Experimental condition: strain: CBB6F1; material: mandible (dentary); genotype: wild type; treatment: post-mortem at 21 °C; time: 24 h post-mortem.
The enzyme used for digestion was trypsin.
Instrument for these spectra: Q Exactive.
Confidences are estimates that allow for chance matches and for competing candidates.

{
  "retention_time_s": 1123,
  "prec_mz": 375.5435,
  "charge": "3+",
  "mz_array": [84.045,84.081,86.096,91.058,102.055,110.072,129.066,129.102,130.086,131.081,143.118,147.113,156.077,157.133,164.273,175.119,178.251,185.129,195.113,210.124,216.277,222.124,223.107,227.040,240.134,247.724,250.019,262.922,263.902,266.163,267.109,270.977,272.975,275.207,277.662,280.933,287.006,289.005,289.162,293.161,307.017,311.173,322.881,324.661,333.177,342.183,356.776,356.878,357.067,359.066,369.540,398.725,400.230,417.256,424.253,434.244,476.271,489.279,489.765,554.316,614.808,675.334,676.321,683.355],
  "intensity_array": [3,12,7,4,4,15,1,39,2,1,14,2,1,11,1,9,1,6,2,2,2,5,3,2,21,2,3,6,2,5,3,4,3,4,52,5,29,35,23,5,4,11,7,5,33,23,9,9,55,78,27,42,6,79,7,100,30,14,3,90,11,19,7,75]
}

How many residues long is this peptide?
Its length is 9 residues.

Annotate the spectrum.
mz,ion
175.119,y1
289.162,y2
417.256,y3
554.316,y4
277.662,y4^2
683.355,y5
342.183,y5^2
398.725,y6^2
434.244,y7^2
400.230,y3-17
333.177,y5-18^2
240.134,b2-18
311.173,b3-18
424.253,b4-18
102.055,a1
369.540,precursor-18^3
157.133,int. AL-28
185.129,int. AL
266.163,int. HK
267.109,int. EH
84.045,imm E-18
84.081,imm K-17
86.096,imm L/I
110.072,imm H

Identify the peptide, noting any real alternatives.
EKALEHKNR
Confidence: confident, 99%
Could also be: none close

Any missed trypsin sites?
The number of missed sites is 2: after K2 and K7.

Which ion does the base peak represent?
What appears at m/z 434.244 is y7^2, namely the last 7 residues (ALEHKNR), charge 2+.

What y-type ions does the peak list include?
y1, y2, y3, y4, y5, y6 and y7.